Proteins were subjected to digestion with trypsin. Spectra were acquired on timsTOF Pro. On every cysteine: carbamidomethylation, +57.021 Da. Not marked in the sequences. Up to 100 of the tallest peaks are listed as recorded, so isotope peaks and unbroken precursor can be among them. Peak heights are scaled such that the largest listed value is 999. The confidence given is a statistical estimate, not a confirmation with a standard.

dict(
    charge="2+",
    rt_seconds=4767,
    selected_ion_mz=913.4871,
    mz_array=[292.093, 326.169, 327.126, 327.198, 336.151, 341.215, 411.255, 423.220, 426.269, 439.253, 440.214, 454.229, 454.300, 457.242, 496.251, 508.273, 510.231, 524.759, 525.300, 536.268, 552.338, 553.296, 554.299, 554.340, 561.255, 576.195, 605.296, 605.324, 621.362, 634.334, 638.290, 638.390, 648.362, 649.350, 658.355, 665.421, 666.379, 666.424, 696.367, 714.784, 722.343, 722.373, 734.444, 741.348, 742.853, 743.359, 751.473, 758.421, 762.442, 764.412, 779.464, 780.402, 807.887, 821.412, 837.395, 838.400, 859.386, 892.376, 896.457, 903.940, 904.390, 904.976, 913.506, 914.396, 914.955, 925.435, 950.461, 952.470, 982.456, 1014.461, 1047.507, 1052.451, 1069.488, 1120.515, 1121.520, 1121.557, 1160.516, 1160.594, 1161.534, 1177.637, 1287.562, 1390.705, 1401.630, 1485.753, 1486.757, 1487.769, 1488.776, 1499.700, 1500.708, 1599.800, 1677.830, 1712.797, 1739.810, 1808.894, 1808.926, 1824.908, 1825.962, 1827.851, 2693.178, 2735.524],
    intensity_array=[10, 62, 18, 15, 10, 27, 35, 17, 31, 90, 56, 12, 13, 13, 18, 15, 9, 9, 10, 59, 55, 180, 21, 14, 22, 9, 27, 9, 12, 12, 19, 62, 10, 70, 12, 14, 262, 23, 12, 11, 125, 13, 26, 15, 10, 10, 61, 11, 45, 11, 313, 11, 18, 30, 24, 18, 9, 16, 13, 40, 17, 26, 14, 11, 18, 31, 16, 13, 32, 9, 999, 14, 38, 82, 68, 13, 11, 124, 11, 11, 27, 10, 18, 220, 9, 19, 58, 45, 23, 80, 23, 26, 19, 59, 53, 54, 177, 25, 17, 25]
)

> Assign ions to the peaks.
y4 = 496.251, y6 = 722.343, y7 = 821.412, y8 = 950.461, y9 = 1047.507, y10 = 1160.594, y13 = 1485.753, y14 = 1599.800, b3 = 341.215, b5 = 553.296, b6 = 666.379, b7 = 779.464, b5-NH3 = 536.268, b6-NH3 = 649.350, b7-NH3 = 762.442, b14-NH3 = 1487.769, a5 = 525.300, a6 = 638.390, a7 = 751.473, prec-NH3²⁺ = 904.976, prec = 1825.962, internal-PDL = 326.169, internal-NPD = 327.126, internal-PEVP = 423.220, internal-PDLI = 439.253, internal-LNPD = 440.214, b5 M+1 = 554.299, y13 M+1 = 1486.757

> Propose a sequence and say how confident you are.
ILNPDLIPEVPESSFR, almost certain